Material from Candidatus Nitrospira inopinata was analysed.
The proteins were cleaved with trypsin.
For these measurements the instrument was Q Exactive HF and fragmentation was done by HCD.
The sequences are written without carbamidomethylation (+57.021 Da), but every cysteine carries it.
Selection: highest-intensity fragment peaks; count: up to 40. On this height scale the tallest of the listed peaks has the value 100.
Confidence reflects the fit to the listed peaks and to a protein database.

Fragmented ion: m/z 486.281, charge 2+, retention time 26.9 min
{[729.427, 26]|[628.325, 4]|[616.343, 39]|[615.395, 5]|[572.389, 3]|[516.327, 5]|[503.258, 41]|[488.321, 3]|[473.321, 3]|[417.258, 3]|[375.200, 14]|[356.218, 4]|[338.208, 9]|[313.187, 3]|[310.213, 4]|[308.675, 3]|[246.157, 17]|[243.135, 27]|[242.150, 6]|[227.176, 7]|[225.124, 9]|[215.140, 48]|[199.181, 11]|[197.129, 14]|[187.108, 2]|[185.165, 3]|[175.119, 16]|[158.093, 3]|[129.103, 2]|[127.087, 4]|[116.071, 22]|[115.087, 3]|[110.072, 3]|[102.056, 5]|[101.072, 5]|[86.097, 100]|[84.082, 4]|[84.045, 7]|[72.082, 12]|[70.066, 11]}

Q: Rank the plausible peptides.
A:
- ELLLQEAR - confident

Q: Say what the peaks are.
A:
- 84.05: imm(E-H2O)
- 86.10: imm(L/I)
- 101.07: imm(Q)
- 102.06: a1
- 158.09: y1-NH3
- 175.12: y1
- 199.18: int. LL-CO
- 215.14: a2
- 225.12: b2-H2O
- 227.18: int. LL
- 242.15: int. LQ
- 243.14: b2
- 246.16: y2
- 308.68: y5++
- 338.21: b3-H2O
- 356.22: b3
- 375.20: y3
- 503.26: y4
- 616.34: y5
- 729.43: y6

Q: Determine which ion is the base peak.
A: Peak m/z 86.097 -> imm(L/I): the immonium ion of leucine or isoleucine.

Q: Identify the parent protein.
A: peptidylprolyl isomerase (NITINOP_1468, A0A0S4KVQ5), residues 99 to 106.